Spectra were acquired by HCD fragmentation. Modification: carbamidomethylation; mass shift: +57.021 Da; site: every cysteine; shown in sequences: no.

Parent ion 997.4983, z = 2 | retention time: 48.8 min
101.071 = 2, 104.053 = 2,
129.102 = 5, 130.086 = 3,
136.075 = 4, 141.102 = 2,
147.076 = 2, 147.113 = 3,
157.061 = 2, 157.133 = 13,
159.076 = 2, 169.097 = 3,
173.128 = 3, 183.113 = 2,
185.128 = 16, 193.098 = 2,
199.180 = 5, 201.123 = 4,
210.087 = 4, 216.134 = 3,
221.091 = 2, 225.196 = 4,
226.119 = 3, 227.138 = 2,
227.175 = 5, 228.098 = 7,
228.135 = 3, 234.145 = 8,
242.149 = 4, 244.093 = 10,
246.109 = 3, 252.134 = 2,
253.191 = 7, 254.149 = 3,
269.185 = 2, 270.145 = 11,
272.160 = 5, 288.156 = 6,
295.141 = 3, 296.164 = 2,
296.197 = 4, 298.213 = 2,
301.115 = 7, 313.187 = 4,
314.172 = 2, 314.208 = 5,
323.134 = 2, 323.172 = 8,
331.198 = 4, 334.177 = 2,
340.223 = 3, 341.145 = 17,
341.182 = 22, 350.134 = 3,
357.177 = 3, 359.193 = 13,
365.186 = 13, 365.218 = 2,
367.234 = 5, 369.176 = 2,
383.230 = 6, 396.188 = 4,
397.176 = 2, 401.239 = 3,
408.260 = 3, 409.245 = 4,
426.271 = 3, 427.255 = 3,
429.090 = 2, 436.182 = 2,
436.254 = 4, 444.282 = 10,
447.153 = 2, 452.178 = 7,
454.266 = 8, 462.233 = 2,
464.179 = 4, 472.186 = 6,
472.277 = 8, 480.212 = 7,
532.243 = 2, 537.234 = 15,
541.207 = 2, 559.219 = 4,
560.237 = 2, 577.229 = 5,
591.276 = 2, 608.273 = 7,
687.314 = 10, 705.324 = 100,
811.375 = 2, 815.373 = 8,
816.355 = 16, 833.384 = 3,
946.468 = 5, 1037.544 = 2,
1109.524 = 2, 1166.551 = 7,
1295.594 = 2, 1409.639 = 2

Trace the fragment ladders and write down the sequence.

The precursor sits at m/z 997.4983 with charge 2+, so the neutral mass is 1992.982 Da.

The y series goes from the C-terminus, and its starting value is water plus a proton (19.018):
y1 147.113: +128.095 = K
y2 234.145: +87.032 = S
y3 365.186: +131.041 = M
y4 480.212: +115.026 = D
y5 537.234: +57.022 = G
y6 608.273: +71.039 = A
y7 705.324: +97.051 = P
y8 833.384: +128.060 = Q
y9 946.468: +113.084 = L/I
y10 1109.524: +163.056 = Y
y11 1166.551: +57.027 = G
y12 1295.594: +129.043 = E
y13 1409.639: +114.045 = N
Final y -> MH+: 584.35 = unidentified residues

b series from the N-terminal end, starting value H+ (1.007):
b2 185.128: +184.121 = a gap consistent with A + L/I
b3 272.160: +87.032 = S
b4 359.193: +87.033 = S
b5 472.277: +113.084 = L/I

b 472.277 plus y 1409.639 differs from the neutral mass plus two protons by 113.08 = L/I

Together the steps give <184.121>SSLLNEGYLQPAGDMSK, with each open stretch written as its mass. Read L as L or I.

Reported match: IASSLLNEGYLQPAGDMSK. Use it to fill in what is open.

184.121 Da is IA, whose residues add up to 184.121.
Calculated mass 1992.983 Da; observed 1992.982 Da.

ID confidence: 99%
Annotated peaks:
101.071,Q immonium
104.053,M immonium
129.102,y1-H2O
130.086,y1-NH3
136.075,Y immonium
141.102,internal-PA-CO
147.113,y1
157.133,a2
159.076,internal-AS
169.097,internal-PA
173.128,internal-SL-CO
183.113,internal-SL-H2O
185.128,b2
193.098,internal-GY-CO
199.180,internal-LL-CO
201.123,internal-SL
216.134,y2-H2O
221.091,internal-GY
226.119,internal-QP
227.175,internal-LL
228.098,internal-ASS-H2O
228.135,internal-LN
234.145,y2
242.149,internal-LQ
244.093,internal-NE
246.109,internal-ASS
254.149,b3-H2O
270.145,internal-SSL-H2O
272.160,b3
288.156,internal-SSL
296.197,internal-SLL-H2O
301.115,internal-NEG
314.208,internal-SLL
331.198,a4
334.177,internal-GYL
341.145,internal-PAGD
341.182,b4-H2O
350.134,internal-EGY
357.177,internal-LNE
359.193,b4
365.186,y3
401.239,internal-SSLL
444.282,a5
454.266,b5-H2O
462.233,internal-GYLQ
464.179,internal-NEGY
472.186,internal-PAGDM
472.277,b5
480.212,y4
537.234,y5
559.219,internal-PAGDMS
608.273,y6
687.314,y7-H2O
705.324,y7
815.373,y8-H2O
816.355,y8-NH3
833.384,y8
946.468,y9
1109.524,y10
1166.551,y11
1295.594,y12
1409.639,y13